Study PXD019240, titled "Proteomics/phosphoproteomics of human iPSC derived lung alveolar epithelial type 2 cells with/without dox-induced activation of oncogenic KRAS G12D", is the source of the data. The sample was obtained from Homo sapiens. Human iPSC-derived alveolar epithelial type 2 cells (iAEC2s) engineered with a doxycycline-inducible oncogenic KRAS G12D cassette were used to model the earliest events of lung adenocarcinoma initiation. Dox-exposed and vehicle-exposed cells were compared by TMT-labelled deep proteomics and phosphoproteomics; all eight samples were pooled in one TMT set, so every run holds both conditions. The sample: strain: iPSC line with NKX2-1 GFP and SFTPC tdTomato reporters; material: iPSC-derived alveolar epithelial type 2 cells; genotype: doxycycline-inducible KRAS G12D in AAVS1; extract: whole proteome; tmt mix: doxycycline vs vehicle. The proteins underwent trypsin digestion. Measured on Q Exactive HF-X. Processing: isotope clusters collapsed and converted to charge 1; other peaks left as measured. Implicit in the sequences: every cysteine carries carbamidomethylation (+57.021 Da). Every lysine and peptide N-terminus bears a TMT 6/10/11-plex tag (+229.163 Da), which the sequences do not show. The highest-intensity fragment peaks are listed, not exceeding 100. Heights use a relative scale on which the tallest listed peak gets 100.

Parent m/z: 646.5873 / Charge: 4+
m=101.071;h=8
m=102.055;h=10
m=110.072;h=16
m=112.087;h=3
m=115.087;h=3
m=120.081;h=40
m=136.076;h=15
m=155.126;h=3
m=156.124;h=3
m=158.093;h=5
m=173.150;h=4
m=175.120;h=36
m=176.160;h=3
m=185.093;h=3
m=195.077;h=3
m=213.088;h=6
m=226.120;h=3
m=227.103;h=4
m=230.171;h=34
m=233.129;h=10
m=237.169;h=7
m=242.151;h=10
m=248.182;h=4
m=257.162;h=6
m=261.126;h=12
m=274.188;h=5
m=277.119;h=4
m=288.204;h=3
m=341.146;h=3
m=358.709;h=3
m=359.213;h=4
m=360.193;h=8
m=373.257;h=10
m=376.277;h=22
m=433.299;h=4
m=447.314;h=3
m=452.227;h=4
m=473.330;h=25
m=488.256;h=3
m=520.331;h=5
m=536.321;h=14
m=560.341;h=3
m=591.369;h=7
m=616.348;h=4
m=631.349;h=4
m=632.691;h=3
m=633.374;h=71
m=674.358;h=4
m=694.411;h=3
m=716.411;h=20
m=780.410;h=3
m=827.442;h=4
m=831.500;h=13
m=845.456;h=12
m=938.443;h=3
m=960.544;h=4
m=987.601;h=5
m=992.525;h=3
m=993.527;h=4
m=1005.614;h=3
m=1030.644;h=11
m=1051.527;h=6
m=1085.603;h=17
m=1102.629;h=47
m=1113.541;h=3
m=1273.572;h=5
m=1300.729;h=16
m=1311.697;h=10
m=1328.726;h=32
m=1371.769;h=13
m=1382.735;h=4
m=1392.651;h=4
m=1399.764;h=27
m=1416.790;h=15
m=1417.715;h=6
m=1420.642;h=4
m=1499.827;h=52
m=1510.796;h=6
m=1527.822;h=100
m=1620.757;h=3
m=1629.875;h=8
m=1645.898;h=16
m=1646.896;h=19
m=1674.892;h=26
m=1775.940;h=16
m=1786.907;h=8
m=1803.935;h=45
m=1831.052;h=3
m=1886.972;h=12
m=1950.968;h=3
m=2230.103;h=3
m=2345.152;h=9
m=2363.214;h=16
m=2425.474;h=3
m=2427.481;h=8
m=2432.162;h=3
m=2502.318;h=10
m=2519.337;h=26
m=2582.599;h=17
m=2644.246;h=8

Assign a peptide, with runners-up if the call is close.
EKDRDPEAQFEM[Oxidation]PYVVR
Est. probability: 0.99
Other possibilities: none

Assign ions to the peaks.
175.120,y1+
274.188,y2+
373.257,y3+
536.321,y4+
633.374,y5+
780.410,y6+
359.213,b1+
831.500,b3+
987.601,b4+
1102.629,b5+
1328.726,b7+
1399.764,b8+
1527.822,b9+
1674.892,b10+
1803.935,b11+
1950.968,b12+
158.093,y1-NH3+
257.162,y2-NH3+
616.348,y5-NH3+
716.411,y6-CH4SO+
845.456,y7-CH4SO+
992.525,y8-CH4SO+
1417.715,y12-CH4SO+
1085.603,b5-NH3+
1311.697,b7-NH3+
1382.735,b8-NH3+
1510.796,b9-NH3+
1786.907,b11-NH3+
1886.972,b12-CH4SO+
1300.729,a7+
1371.769,a8+
1499.827,a9+
1646.896,a10+
1775.940,a11+
185.093,internal-DP-CO
213.088,internal-DP
227.103,internal-PE
233.129,internal-PY-CO
261.126,internal-PY
277.119,internal-FE
360.193,internal-PYV
101.071,imm. Q
102.055,imm. E
112.087,imm. R-NH3
120.081,imm. F
136.076,imm. Y
230.171,tag ion